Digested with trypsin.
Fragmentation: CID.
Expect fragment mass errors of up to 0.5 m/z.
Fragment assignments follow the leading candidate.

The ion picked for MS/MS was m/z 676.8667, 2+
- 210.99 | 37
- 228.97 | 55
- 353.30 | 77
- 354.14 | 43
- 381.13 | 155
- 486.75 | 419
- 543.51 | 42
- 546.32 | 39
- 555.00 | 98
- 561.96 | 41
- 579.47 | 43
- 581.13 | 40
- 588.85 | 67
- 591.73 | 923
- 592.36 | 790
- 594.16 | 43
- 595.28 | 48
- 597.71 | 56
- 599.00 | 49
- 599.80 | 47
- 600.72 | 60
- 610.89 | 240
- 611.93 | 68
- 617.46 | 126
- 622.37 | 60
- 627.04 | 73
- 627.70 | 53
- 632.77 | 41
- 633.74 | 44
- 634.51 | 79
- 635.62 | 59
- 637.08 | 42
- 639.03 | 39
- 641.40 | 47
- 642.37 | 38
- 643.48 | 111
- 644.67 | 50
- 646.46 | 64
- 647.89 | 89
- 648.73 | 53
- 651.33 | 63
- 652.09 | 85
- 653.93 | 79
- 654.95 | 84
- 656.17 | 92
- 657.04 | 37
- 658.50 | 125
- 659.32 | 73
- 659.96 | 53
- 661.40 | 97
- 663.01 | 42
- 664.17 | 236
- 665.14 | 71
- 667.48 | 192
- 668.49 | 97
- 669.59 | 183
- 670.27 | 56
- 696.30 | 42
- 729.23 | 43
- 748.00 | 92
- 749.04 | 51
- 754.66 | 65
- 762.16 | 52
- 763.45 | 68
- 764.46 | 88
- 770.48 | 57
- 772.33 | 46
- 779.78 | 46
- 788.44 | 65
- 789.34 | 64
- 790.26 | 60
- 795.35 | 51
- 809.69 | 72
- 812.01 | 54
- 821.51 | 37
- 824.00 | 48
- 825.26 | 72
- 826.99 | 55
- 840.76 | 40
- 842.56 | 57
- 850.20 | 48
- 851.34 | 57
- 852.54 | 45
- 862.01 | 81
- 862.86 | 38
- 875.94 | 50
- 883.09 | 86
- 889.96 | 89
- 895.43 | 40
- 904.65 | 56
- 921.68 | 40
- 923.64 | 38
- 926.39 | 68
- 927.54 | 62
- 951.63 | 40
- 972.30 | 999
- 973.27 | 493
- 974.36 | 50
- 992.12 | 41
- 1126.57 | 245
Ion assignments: y5 661.40 | y8 972.30 | y8 2+ 486.75 | y10 2+ 591.73 | b4 381.13 | a4 353.30 | y8 isotope 973.27
Suggested sequence: GIPIPITPEMER
Certainty: probable
Close rivals: none close
Modified residues: none
Monoisotopic mass: 1351.7170 Da
Mass error: +1.4 ppm
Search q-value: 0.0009
Observed mass: 1351.719 Da
Order not shown by the fragments: G1-I2, P3-I4, P5-T7, P8-R12